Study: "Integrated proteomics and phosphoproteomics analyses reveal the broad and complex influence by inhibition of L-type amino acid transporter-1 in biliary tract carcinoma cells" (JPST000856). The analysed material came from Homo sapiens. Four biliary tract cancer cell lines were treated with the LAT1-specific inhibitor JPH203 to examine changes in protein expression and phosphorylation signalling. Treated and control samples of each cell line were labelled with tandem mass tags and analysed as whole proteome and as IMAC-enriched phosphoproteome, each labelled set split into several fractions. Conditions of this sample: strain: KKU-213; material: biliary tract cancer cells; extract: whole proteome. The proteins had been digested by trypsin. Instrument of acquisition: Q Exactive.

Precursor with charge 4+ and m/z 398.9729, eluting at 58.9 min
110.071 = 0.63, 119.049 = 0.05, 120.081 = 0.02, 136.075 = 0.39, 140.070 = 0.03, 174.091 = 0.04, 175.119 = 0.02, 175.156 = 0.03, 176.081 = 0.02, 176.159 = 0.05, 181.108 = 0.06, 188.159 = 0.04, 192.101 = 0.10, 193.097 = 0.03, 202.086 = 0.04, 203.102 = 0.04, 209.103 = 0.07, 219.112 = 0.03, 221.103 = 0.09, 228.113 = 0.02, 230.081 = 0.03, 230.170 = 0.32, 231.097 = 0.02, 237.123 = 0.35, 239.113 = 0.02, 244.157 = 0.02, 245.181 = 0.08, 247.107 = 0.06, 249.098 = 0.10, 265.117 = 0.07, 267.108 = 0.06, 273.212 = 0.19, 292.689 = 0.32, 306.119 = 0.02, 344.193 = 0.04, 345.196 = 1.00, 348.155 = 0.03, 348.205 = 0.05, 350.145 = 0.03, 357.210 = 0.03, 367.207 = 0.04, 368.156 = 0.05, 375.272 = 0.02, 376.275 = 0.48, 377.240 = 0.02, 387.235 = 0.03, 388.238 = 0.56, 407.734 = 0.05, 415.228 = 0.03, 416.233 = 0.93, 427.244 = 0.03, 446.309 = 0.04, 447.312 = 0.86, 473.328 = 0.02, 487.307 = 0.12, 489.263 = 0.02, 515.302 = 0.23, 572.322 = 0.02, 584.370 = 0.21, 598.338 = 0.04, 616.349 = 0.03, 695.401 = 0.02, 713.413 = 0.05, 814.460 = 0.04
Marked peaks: 376.275 [y1], 447.312 [y2], 584.370 [y3], 292.689 [y3^2], 713.413 [y4], 357.210 [y4^2], 814.460 [y5], 407.734 [y5^2], 489.263 [y6^2], 345.196 [b1], 416.233 [b2], 515.302 [b3], 616.349 [b4], 695.401 [y4-H2O], 348.205 [y4-H2O^2], 598.338 [b4-H2O], 388.238 [a2], 487.307 [a3], 181.108 [internal HA-CO], 203.102 [internal TE-CO], 209.103 [internal HA], 231.097 [internal TE], 237.123 [internal TY-CO], 239.113 [internal EH-CO], 247.107 [internal TY-H2O], 249.098 [internal EH-H2O], 265.117 [internal TY], 267.108 [internal EH], 350.145 [internal TEH-H2O], 368.156 [internal TEH], 110.071 [imm(H)], 136.075 [imm(Y)], 230.170 [tag ion]
Likeliest peptide: [TMT6plex]-DAVTYTEHAK[TMT6plex] (prob. 0.99)
Modifications: a TMT 6/10/11-plex tag on the N-terminus and a TMT 6/10/11-plex tag on K10; Chemical formula: C65[13C]8H115N15[15N]2O22; Calculated mass: 1591.8612 Da; Precursor error: +0.8 ppm; Backbone bonds with an ion: 9 of 9; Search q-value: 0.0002